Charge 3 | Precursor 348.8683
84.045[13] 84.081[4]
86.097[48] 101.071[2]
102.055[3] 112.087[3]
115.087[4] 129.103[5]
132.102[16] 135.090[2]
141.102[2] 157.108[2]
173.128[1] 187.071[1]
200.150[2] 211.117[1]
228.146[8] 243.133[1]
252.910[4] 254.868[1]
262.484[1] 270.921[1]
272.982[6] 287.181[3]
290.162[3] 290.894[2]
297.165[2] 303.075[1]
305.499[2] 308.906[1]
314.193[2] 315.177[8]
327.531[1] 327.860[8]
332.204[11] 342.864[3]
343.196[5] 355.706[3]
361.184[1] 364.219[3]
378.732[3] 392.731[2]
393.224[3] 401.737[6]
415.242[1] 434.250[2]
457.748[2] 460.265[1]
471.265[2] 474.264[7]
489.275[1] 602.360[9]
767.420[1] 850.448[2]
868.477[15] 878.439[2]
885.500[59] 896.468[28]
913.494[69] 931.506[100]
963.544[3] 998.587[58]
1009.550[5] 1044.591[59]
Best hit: RASQKRGEL, 99%
Modifications: none
Chemical formula: C42H77N17O14
Monoisotopic mass: 1043.5836 Da
Precursor error: -0.5 ppm
Matched intensity: 58%
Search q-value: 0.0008
Protein: Zinc finger CCCH domain-containing protein 11A (ZC3H11A, O75152)
Protein positions: 368-376
Organism: Homo sapiens
Assigned peaks: [(132.102, "y1"), (474.264, "y4"), (602.360, "y5"), (228.146, "b2"), (315.177, "b3"), (364.219, "b6(2+)"), (392.731, "b7(2+)"), (913.494, "b8"), (243.133, "y2-18"), (211.117, "b2-17"), (297.165, "b3-18"), (355.706, "b6-17(2+)"), (767.420, "b7-17"), (896.468, "b8-17"), (200.150, "a2"), (287.181, "a3"), (885.500, "a8"), (342.864, "prec-18(3+)"), (343.196, "prec-17(3+)"), (1044.591, "prec"), (471.265, "int(KRGE)"), (84.045, "imm E-18"), (84.081, "imm K-17"), (86.097, "imm L/I"), (101.071, "imm Q"), (102.055, "imm E"), (112.087, "imm R-17")]

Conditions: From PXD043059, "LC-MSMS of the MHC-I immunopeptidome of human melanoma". The analysed material came from Homo sapiens. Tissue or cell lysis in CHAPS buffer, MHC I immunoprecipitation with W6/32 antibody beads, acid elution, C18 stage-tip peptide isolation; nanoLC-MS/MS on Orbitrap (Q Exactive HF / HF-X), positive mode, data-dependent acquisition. Sample details: extract: MHC class I immunoprecipitated peptides. There was no protease digestion in this experiment.